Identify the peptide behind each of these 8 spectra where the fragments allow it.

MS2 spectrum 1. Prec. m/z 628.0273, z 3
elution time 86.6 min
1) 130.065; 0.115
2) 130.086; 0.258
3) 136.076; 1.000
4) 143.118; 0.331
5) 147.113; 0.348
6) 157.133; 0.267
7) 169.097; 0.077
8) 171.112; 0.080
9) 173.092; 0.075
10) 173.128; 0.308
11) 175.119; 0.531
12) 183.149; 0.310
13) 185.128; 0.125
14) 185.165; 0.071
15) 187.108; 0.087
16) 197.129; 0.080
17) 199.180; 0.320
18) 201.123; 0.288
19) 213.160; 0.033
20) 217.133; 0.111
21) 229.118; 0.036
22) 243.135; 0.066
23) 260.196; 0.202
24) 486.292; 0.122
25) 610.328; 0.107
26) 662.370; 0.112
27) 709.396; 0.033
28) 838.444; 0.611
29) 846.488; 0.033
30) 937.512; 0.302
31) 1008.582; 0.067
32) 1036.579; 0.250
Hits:
* ALRPGN(+0.98)VEVVIATVSDLK | 0.95
Fragment ions:
- y1, 147.113
- y2, 260.196
- y6, 662.370
- y8, 846.488
- b2, 185.128
- b6, 610.328
- b7, 709.396
- b8, 838.444
- b9, 937.512
- b10, 1036.579
- y1-NH3, 130.086
- a2, 157.133
- a10, 1008.582

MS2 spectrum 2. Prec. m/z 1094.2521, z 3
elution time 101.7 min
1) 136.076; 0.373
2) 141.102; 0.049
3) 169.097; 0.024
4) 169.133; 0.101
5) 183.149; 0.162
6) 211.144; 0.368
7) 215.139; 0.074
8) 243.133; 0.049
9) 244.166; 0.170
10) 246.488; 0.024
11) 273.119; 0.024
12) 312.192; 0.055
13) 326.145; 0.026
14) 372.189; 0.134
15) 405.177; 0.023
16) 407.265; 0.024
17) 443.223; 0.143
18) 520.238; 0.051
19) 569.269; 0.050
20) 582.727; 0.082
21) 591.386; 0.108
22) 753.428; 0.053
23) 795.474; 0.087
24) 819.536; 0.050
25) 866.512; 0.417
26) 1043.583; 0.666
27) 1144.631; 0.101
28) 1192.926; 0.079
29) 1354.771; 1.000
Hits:
* ASNVAISYSSLLQGQEYLPLTPNNFLITPK with an M+2 precursor | 0.60
Fragment ions:
- y2, 244.166
- y9, 1043.583
- y10, 1144.631
- y12, 1354.771
- b3, 273.119
- b4, 372.189
- b5, 443.223
- int(LP-CO), 183.149
- int(LP), 211.144
- int(LT), 215.139
- int(PLT), 312.192
- int(PNN), 326.145
- imm Y, 136.076

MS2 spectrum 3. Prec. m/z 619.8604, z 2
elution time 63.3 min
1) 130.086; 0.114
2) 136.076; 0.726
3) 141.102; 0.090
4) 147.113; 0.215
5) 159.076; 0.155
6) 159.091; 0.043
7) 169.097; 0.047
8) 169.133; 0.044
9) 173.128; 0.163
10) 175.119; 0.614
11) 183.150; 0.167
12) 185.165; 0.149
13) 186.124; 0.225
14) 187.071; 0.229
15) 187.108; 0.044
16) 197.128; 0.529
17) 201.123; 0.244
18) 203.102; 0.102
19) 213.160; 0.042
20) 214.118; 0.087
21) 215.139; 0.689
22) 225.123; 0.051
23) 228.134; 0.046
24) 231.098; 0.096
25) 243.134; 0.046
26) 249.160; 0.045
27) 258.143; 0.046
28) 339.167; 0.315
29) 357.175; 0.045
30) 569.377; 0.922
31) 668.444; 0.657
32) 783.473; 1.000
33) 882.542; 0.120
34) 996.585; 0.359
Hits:
* EINVN(+0.98)VPVVVR | 0.99
Fragment ions:
- y1, 175.119
- y5, 569.377
- y6, 668.444
- y7, 783.473
- y8, 882.542
- y9, 996.585
- b2, 243.134
- b3, 357.175
- b2-H2O, 225.123
- b3-H2O, 339.167
- a2, 215.139
- int(VP-CO), 169.133
- int(NV-CO), 186.124
- int(VP), 197.128
- int(NV), 214.118
- int(IN), 228.134

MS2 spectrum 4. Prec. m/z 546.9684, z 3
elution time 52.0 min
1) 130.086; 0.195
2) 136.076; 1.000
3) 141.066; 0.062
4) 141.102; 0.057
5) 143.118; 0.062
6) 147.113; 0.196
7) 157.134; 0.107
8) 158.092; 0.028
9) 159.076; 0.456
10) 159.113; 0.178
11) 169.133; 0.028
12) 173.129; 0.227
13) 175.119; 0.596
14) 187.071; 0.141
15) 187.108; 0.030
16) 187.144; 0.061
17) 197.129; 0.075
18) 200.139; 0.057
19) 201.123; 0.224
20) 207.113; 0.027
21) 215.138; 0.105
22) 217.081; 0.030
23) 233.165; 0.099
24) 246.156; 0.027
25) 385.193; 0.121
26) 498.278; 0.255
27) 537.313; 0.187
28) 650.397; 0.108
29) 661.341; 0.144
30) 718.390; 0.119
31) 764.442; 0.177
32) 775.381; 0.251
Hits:
* RNNIYNVNISKFR with an M+1 precursor | 0.99
Fragment ions:
- y1, 175.119
- y4, 537.313
- y5, 650.397
- y6, 764.442
- b3, 385.193
- b4, 498.278
- b5, 661.341
- b6, 775.381
- y1-NH3, 158.092
- int(IS-CO), 173.129
- int(IS), 201.123
- imm Y, 136.076

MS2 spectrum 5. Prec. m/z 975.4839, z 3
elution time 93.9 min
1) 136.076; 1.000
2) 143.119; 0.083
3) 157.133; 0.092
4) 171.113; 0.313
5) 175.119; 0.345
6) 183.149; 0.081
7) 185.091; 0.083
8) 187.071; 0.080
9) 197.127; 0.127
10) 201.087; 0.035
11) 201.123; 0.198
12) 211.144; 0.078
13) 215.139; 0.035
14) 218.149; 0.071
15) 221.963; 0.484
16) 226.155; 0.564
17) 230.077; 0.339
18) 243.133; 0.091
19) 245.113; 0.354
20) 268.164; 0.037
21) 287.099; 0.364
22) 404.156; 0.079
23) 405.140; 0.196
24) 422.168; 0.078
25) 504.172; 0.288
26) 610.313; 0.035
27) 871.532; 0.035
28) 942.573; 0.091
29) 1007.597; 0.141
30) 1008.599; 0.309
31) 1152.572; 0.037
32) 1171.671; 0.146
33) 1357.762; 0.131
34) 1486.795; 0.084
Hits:
* DNGYAVGGFNTNNLEWTQAILRAAEAK with an M+1 precursor | 0.90
Fragment ions:
- y2, 218.149
- y8, 871.532
- y9, 942.573
- y11, 1171.671
- y12, 1357.762
- y13, 1486.795
- y21++, 1152.572
- b2, 230.077
- b3, 287.099
- y2-NH3, 201.123
- b5-NH3, 504.172
- int(AV-CO), 143.119
- int(AV), 171.113
- int(AE), 201.087
- int(LE-CO), 215.139
- int(LE), 243.133
- imm Y, 136.076

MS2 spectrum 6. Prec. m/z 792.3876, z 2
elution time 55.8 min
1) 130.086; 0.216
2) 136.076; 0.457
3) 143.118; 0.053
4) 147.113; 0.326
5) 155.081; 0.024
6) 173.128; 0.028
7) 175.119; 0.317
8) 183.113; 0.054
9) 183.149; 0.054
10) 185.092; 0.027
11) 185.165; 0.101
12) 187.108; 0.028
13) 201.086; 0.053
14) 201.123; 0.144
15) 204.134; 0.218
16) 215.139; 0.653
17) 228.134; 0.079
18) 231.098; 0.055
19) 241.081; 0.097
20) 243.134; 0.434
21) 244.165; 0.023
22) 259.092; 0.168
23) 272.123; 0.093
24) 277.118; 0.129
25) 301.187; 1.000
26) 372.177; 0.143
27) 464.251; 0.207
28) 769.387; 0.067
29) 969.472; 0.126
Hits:
* IEEELAEAAYYPGK with an M+1 precursor | 0.99
Fragment ions:
- y1, 147.113
- y2, 204.134
- y3, 301.187
- y4, 464.251
- y7, 769.387
- y9, 969.472
- b2, 243.134
- b3, 372.177
- y1-NH3, 130.086
- y2-NH3, 187.108
- a2, 215.139
- int(PG), 155.081
- int(AE), 201.086
- int(EE-CO), 231.098
- int(EE-H2O), 241.081
- int(EE), 259.092
- int(AEA), 272.123
- imm Y, 136.076

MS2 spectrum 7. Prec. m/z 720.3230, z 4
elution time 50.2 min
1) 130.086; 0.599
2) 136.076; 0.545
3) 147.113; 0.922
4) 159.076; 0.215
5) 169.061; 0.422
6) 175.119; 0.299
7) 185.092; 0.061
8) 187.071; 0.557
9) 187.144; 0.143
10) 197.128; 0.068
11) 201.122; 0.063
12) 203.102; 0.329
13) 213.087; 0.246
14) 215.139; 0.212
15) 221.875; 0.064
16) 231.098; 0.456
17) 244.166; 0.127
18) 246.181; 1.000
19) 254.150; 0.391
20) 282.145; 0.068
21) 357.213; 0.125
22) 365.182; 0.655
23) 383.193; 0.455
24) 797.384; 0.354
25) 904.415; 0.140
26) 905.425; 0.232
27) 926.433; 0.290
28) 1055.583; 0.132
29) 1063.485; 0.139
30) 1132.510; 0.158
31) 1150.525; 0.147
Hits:
* EGLTETTYRDAGM(+15.99)SAQSHEYC(+57.02)VEVK with an M+1 precursor | 0.90
Fragment ions:
- y1, 147.113
- y2, 246.181
- y6, 797.384
- y7, 926.433
- y8, 1063.485
- y9, 1150.525
- b2, 187.071
- y1-NH3, 130.086
- y3-H2O, 357.213
- y9-H2O, 1132.510
- b2-H2O, 169.061
- b3-H2O, 282.145
- b4-H2O, 383.193
- a2, 159.076
- int(TT-H2O), 185.092
- int(LT-CO), 187.144
- int(LT-H2O), 197.128
- int(TT), 203.102
- int(TE-H2O), 213.087
- int(LT), 215.139
- int(TE), 231.098
- imm Y, 136.076

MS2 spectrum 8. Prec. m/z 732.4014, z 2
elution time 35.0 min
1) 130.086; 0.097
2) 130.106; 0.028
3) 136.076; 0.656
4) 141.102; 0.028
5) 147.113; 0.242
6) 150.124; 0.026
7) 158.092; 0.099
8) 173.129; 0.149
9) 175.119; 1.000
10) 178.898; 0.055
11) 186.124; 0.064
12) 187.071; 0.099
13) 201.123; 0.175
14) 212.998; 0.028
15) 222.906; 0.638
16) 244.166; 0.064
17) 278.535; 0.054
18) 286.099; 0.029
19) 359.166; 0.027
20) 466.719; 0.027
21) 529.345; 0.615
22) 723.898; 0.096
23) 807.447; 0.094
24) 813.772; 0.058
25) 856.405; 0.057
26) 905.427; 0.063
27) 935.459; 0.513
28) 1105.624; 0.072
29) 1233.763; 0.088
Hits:
* SDRVAKYN(+0.98)QLLR | 0.70
Fragment ions:
- y1, 175.119
- y4, 529.345
- y9, 1105.624
- b3, 359.166
- b8, 935.459
- y1-NH3, 158.092
- prec-NH3++, 723.898
- imm Y, 136.076

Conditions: Proteolysis was carried out with trypsin. Acquisition was done on Q Exactive.